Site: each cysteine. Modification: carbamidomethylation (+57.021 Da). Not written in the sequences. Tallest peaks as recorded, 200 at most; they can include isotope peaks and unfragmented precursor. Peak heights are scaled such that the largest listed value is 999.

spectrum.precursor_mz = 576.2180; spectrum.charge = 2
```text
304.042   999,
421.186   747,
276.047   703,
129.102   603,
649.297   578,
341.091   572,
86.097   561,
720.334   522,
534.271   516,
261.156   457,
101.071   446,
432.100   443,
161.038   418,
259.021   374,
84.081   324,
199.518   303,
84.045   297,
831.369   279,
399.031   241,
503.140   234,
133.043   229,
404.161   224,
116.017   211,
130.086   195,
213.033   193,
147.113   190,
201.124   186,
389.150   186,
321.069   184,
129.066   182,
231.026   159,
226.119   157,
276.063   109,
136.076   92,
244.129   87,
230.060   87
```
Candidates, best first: {"CCQ[-17.0265]ADLCNK": "90%"}
Modified residues: ammonia loss on Q3
Molecular formula: C43H70N14O17S3
Error: +0.8 ppm
Intensity explained: 53%
Neutral mass: 1150.421 Da
Explained peaks: imm K-NH3 = 84.081, imm L/I = 86.097, y_1-H2O = 129.102, y_1-NH3 = 130.086, a_1 = 133.043, y_1 = 147.113, y_2-NH3 = 244.129, y_2 = 261.156, b_2 = 321.069, DLC internal = 389.150, y_3-NH3 = 404.161, y_3 = 421.186, b_3 = 432.100, b_4 = 503.140, y_4 = 534.271, y_5 = 649.297, y_6 = 720.334, y_7 = 831.369

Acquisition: The analysed material came from Rattus norvegicus. The study defines the protein composition of scent marks deposited by female rats and compares it with voided urine and clitoral gland extracts to identify the tissue origin of scent proteins. Samples come from Brown Norway and Wistar Han laboratory females and from wild-caught females, and were analysed by label-free quantitative proteomics. Sample details: method: nanoLC-MS/MS, data-dependent acquisition, label-free. Digestion enzyme: trypsin.